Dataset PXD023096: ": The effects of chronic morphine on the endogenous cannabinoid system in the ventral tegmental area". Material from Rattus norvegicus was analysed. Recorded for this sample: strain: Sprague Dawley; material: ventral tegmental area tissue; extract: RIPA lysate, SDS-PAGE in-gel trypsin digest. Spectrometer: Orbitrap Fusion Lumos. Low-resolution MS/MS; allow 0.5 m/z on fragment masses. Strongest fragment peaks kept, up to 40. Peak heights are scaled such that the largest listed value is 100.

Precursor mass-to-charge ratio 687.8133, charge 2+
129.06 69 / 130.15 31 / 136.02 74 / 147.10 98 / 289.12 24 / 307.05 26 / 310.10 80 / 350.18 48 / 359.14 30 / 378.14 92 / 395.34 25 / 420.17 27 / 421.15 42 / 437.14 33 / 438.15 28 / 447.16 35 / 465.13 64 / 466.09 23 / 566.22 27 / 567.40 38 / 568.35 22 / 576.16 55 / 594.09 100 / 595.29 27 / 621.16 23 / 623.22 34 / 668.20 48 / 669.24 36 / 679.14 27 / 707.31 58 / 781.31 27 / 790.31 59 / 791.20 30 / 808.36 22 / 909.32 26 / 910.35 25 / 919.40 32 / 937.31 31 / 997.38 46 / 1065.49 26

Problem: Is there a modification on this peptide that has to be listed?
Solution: Yes, the peptide carries ammonia loss on the N-terminus.

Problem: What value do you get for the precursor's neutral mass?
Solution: Subtract 1.00728 from the m/z and multiply the result by 2: 1373.612 Da.

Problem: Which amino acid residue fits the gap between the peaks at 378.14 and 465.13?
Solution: It works out to 86.99, which fits serine (S) (residue mass 87.03).

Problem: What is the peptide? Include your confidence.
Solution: [Ammonia-loss]-QEHSELTEQYK - 0.99

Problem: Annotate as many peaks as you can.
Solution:
147.10: y1 +K
310.10: y2 +Y
567.40: y4 +EQ
668.20: y5 +T
781.31: y6 +L
997.38: y8 +SE
378.14: b3 +[Ammonia-loss]-QEH
465.13: b4 +S
594.09: b5 +E
707.31: b6 +L
808.36: b7 +T
937.31: b8 +E
1065.49: b9 +Q
129.06: y1-H2O
420.17: y3-H2O
447.16: b4-H2O
576.16: b5-H2O
790.31: b7-H2O
919.40: b8-H2O
350.18: a3
437.14: a4
566.22: a5
909.32: a8
136.02: imm(Y)
466.09: b4 iso1
595.29: b5 iso1
791.20: b7-H2O iso1

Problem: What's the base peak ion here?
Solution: The peak at m/z 594.09 is assigned to b5, which represents the first 5 residues (QEHSE), charge 1+.